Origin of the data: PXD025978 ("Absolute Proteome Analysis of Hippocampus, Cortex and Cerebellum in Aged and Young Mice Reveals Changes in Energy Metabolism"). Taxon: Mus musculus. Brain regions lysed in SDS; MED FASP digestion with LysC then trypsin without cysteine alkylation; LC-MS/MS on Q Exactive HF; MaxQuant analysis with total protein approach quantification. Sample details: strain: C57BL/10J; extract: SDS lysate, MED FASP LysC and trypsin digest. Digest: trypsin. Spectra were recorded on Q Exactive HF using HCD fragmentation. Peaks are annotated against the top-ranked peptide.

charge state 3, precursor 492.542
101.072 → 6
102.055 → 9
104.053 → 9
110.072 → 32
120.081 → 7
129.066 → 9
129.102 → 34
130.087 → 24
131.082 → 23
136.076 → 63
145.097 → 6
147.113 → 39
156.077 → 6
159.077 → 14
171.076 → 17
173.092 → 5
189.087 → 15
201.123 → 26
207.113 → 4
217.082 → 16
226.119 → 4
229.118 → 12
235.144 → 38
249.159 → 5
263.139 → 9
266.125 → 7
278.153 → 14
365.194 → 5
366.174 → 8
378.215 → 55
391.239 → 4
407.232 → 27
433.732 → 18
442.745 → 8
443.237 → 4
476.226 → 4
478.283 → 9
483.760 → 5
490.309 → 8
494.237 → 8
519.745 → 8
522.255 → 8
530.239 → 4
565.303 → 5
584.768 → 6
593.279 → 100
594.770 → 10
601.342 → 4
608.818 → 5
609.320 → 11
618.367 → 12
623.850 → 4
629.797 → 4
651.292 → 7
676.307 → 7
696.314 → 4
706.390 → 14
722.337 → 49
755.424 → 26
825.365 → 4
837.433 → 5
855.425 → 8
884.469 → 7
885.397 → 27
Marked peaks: {"147.113": "y(1) +K", "696.314": "y(5)", "825.365": "y(6) +E", "530.239": "y(8)++ +AY", "159.077": "b(2) +SA", "129.102": "y(1)-H2O", "130.087": "y(1)-NH3", "131.082": "a(2)", "102.055": "E immonium", "104.053": "M immonium", "136.076": "Y immonium"}
Putative peptide: SAEEAYEDM[Oxidation]MRK, probability 0.65; else SAEEAYEDMM[Oxidation]RK, probability 0.25
The fragments leave the site open.
Protein: Protein bassoon (Bsn, O88737); Neutral mass: 1474.604 Da